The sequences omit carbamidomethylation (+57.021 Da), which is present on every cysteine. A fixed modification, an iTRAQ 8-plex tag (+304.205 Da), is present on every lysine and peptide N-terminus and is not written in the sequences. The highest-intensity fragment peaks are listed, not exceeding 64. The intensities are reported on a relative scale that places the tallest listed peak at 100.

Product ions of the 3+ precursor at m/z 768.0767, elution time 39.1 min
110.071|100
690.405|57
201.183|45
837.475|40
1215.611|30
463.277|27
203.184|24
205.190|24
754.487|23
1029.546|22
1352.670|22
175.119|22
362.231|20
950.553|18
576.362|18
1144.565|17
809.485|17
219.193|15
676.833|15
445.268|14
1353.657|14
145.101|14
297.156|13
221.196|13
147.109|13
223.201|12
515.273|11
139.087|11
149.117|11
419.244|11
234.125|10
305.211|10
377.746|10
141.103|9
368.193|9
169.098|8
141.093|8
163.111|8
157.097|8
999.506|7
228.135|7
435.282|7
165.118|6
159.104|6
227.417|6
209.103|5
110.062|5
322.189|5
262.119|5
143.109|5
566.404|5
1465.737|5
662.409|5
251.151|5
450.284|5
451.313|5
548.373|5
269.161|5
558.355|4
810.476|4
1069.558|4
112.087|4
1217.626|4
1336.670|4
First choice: GTINFLHADCDKFR
Confidence: near certain
Theoretical neutral mass: 2301.2149 Da
Matched intensity: 59%
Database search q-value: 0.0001
Residues whose order the peaks leave open: C10-D11
Fragment ions:
110.071|100 Imm-H
690.405|57 b4
201.183|45 ?
837.475|40 b5
1215.611|30 y7
463.277|27 b2
203.184|24 ?
205.190|24 ?
754.487|23 y3
1029.546|22 y5
1352.670|22 y8
175.119|22 y1
362.231|20 b1
950.553|18 b6
576.362|18 b3
1144.565|17 y6
809.485|17 ?
219.193|15 ?
676.833|15 y8²⁺
445.268|14 b2-H2O
1353.657|14 ?
145.101|14 ?
297.156|13 ?
221.196|13 ?
147.109|13 ?
223.201|12 ?
515.273|11 y5²⁺
139.087|11 ?
149.117|11 ?
419.244|11 ?
234.125|10 ?
305.211|10 whole tag
377.746|10 y3²⁺
141.103|9 ?
368.193|9 ?
169.098|8 ?
141.093|8 ?
163.111|8 ?
157.097|8 ?
999.506|7 ?
228.135|7 internal-IN
435.282|7 a2
165.118|6 ?
159.104|6 ?
227.417|6 ?
209.103|5 internal-HA
110.062|5 ?
322.189|5 y2
262.119|5 internal-NF
143.109|5 ?
566.404|5 ?
1465.737|5 y9
662.409|5 a4
251.151|5 internal-LH
450.284|5 ?
451.313|5 ?
548.373|5 a3
269.161|5 ?
558.355|4 b3-H2O
810.476|4 ?
1069.558|4 ?
112.087|4 Imm-R-NH3
1217.626|4 ?
1336.670|4 ?

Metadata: Source organism: Capra hircus. Sample details: strain: Anhui white goat; material: ovary; itraq mix: prepubertal and pubertal ovaries. Proteolysis: trypsin. Acquisition instrument: Q Exactive HF.